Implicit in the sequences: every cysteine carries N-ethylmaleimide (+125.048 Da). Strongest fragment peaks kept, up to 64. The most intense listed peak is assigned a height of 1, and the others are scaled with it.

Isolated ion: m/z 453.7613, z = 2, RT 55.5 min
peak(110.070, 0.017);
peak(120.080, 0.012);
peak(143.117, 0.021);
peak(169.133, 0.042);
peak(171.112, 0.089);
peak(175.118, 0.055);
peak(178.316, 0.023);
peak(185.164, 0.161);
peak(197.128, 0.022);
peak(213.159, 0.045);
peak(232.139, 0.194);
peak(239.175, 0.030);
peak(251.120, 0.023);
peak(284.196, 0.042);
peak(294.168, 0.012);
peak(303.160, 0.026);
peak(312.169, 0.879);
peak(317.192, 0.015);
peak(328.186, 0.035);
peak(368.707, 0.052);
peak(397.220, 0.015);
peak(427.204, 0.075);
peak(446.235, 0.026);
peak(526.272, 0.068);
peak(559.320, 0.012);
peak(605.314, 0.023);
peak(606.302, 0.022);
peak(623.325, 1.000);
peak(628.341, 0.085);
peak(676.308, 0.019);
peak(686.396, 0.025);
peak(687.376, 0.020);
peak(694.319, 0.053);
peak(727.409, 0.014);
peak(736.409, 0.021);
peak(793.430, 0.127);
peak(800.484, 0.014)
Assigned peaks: 175.118 [y1], 427.204 [y3], 526.272 [y4], 623.325 [y5], 312.169 [y5²⁺], 736.409 [y6], 368.707 [y6²⁺], 793.430 [y7], 397.220 [y7²⁺], 171.112 [b2], 284.196 [b3], 294.168 [y2-H2O], 605.314 [y5-H2O], 606.302 [y5-NH3], 303.160 [y5-H2O²⁺], 143.117 [a2], 169.133 [internal PV-CO], 197.128 [internal PV], 110.070 [immonium H]
Plausible peptides:
  IGIPVDHR (0.99)
Modified residues: none
Molecular formula: C40H67N13O11
Explained intensity: 76%
Bonds covered: 6 of 7
Measured neutral mass: 905.508 Da

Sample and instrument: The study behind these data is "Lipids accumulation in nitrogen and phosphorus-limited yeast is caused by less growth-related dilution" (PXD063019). The study's record names Yarrowia lipolytica and Rhodotorula toruloides. Digestion of the proteins employed trypsin. Fragmentation: HCD.